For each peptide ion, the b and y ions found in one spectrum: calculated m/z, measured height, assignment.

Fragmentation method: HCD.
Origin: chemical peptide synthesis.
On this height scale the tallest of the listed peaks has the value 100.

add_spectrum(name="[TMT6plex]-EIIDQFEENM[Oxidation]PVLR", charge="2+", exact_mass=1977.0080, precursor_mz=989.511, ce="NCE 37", productMz=[175.119,288.203,359.213,472.297,484.324,585.381,700.408,745.403,828.466,975.535,1104.578,1233.620,1278.615,1347.663], ab=[38,6,100,64,28,33,80,2,31,16,16,11,2,11], assignment=["y1","y2","b1","b2","y4","b3","b4","y6","b5","b6","b7","b8","y10","b9"])

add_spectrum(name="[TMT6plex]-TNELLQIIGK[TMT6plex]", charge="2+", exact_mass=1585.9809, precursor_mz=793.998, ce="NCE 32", productMz=[331.218,376.276,433.297,445.261,546.381,574.303,659.465,687.387,787.524,800.472,900.608,928.530,1013.692,1041.614,1142.735,1154.698,1211.720,1256.778], ab=[24,25,100,15,80,65,44,68,57,68,50,87,30,69,10,50,14,22], assignment=["b1","y1","y2","b2","y3","b3","y4","b4","y5","b5","y6","b6","y7","b7","y8","b8","b9","y9"])

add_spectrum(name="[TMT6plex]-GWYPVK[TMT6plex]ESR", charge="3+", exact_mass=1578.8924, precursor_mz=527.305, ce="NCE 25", productMz=[175.119,262.151,287.192,472.790,473.271,554.322,595.360,636.334,647.361,659.882,703.398,944.573], ab=[7,50,1,2,3,1,6,7,2,100,12,1], assignment=["y1","y2","b1","y6^2+","b2","y7^2+","b6^2+","b3","y8^2+","b7^2+","b8^2+","y6"])

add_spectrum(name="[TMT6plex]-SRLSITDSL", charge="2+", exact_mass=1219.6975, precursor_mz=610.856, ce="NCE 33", productMz=[132.102,219.134,334.161,337.213,393.755,435.209,444.279,501.793,545.309,786.503,887.551,1002.578,1089.610], ab=[3,7,1,2,2,1,4,100,18,1,2,3,1], assignment=["y1","y2","y3","b4^2+","b5^2+","y4","b6^2+","b7^2+","b8^2+","b5","b6","b7","b8"])

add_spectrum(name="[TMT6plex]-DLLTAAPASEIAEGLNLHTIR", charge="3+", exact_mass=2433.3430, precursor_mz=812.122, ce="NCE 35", productMz=[175.119,288.203,345.197,377.222,389.251,433.764,458.281,462.275,526.310,526.796,562.315,571.365,618.857,639.394,672.413,743.450,753.437,810.939,814.487,866.521,911.540,923.542,982.577,1052.585,1069.609,1123.622,1198.652,1236.706,1311.736,1365.749,1452.781,1523.818,1620.870], ab=[8,4,6,1,11,1,10,3,15,2,3,16,1,7,20,43,12,2,100,5,1,27,5,21,2,33,9,9,1,3,3,2,3], assignment=["y1","y2","b1","y6^2+","y3","y7^2+","b2","y8^2+","y4","y9^2+","y10^2+","b3","y11^2+","y5","b4","b5","y6","y15^2+","b6","y7","b7","y8","b8","y9","b9","y10","b10","y11","b11","y12","y13","y14","y15"])

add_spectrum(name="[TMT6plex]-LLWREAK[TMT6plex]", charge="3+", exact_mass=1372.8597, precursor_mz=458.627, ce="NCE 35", productMz=[224.160,343.254,366.732,376.276,399.763,447.313,456.338,459.772,464.284,499.803,516.314,576.355,642.418], ab=[2,45,6,56,32,69,100,14,16,6,25,66,19], assignment=["y2^2+","b1","y4^2+","y1","b4^2+","y2","b2","y5^2+","b5^2+","b6^2+","y6^2+","y3","b3"])

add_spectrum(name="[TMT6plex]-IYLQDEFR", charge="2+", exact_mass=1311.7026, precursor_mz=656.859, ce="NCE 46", productMz=[175.119,322.187,343.254,451.230,506.318,566.257,619.402,694.315,747.460,807.400,862.487,970.463,991.530], ab=[100,95,87,49,100,7,36,4,8,7,25,9,1], assignment=["y1","y2","b1","y3","b2","y4","b3","y5","b4","y6","b5","y7","b6"])

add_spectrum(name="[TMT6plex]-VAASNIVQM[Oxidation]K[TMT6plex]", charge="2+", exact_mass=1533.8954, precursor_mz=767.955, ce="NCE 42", productMz=[329.239,376.276,400.276,471.313,558.345,651.370,672.388,785.472,884.540,1012.599], ab=[76,39,65,44,35,3,100,52,29,8], assignment=["b1","y1","b2","b3","b4","y3","b5","b6","b7","b8"])

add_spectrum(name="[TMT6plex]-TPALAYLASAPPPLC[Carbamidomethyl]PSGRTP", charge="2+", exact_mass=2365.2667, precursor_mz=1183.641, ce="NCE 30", productMz=[331.218,499.308,612.392,614.326,683.429,774.356,846.492,959.576,984.493,1018.535,1030.613,1075.585,1081.546,1117.646,1126.109,1178.599,1188.683,1249.636,1285.735,1336.668,1407.705,1520.789,1683.852,1754.889], ab=[39,12,19,15,24,5,22,24,6,4,21,7,13,16,10,100,34,12,3,17,17,9,7,4], assignment=["b1","b3","b4","y6","b5","y7","b6","b7","y9","y20^2+","b8","b19^2+","y10","b9","b20^2+","y11","b10","y12","b11","y13","y14","y15","y16","y17"])

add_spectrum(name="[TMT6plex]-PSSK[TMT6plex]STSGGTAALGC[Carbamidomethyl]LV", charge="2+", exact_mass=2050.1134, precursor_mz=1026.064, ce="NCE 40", productMz=[118.086,231.170,391.201,414.255,501.287,595.843,624.353,674.877,710.396,745.914,802.456,830.967,858.545,910.982,945.577,1046.625,1133.657,1247.700,1348.747,1419.784,1490.822], ab=[1,17,1,9,5,10,25,93,100,71,13,9,7,2,3,2,2,6,7,6,3], assignment=["y1","y2","y3","b2","b3","b8^2+","b9^2+","b10^2+","b11^2+","b12^2+","b13^2+","b14^2+","b4","b15^2+","b5","b6","b7","b9","b10","b11","b12"])

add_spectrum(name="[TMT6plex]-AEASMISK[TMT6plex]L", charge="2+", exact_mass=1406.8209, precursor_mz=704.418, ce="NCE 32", productMz=[301.207,430.250,489.360,501.287,576.392,588.319,638.870,689.476,719.360,820.516,832.444,907.548,919.476,978.586,1107.628], ab=[42,70,25,37,65,32,100,34,45,18,42,31,21,47,34], assignment=["b1","b2","y2","b3","y3","b4","b8^2+","y4","b5","y5","b6","y6","b7","y7","y8"])

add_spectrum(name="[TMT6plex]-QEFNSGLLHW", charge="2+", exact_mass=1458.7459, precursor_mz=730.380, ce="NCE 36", productMz=[205.097,342.156,358.229,455.240,487.271,628.335,634.340,712.378,748.383,835.415,892.436,1005.520,1118.604], ab=[3,42,10,3,18,3,14,1,18,15,98,100,44], assignment=["y1","y2","b1","y3","b2","b9^2+","b3","y6","b4","b5","b6","b7","b8"])

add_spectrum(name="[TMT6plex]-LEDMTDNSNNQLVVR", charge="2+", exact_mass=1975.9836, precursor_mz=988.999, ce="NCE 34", productMz=[175.119,274.187,343.254,373.256,472.297,486.340,587.324,614.398,718.364,728.441,819.412,842.484,929.516,934.439,1043.559,1048.482,1135.514,1158.586,1249.557,1259.634,1390.674,1491.658,1505.701,1634.744,1802.879], ab=[48,10,39,8,31,6,100,7,19,6,17,9,10,48,51,10,7,7,6,9,24,3,5,3,4], assignment=["y1","y2","b1","y3","b2","y4","b3","y5","b4","y6","b5","y7","y8","b6","y9","b7","b8","y10","b9","y11","y12","b11","y13","y14","b14"])